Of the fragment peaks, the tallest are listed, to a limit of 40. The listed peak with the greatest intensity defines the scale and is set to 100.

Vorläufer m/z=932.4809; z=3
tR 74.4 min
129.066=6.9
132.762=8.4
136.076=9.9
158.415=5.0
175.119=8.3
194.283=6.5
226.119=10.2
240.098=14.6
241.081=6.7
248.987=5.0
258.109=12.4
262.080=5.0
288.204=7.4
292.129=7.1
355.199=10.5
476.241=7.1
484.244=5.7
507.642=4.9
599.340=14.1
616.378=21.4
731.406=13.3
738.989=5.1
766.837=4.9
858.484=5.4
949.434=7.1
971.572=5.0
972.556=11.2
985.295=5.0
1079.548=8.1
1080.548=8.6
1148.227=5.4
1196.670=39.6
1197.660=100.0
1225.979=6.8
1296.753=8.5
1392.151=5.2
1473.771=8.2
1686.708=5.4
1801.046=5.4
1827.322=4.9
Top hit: EQPEKEPELQQYVPQLQN[Deamidated]NTILR
Match probability: 0.85
Close rivals: another sequence or form [0.15]
Calculated mass: 2794.4137 Da | Intensity explained: 59% | Backbone bonds with an ion: 7 of 22 | From protein: Eukaryotic translation initiation factor 3 subunit A (EIF3A, Q14152) | Precursor neutral mass: 2794.421 Da
Peaks accounted for: {"136.076": "immonium Y", "175.119": "y1", "226.119": "internal QP", "240.098": "b2-H2O", "241.081": "b2-NH3", "258.109": "b2", "288.204": "y2", "292.129": "internal QY", "355.199": "internal PEK", "484.244": "internal PEKE", "599.340": "y10 2+", "616.378": "y5", "731.406": "y6", "949.434": "b8-H2O", "972.556": "y8", "1197.660": "y10"}

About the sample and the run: The sample was sourced from Homo sapiens. Enzyme: trypsin. The fragments were produced by HCD.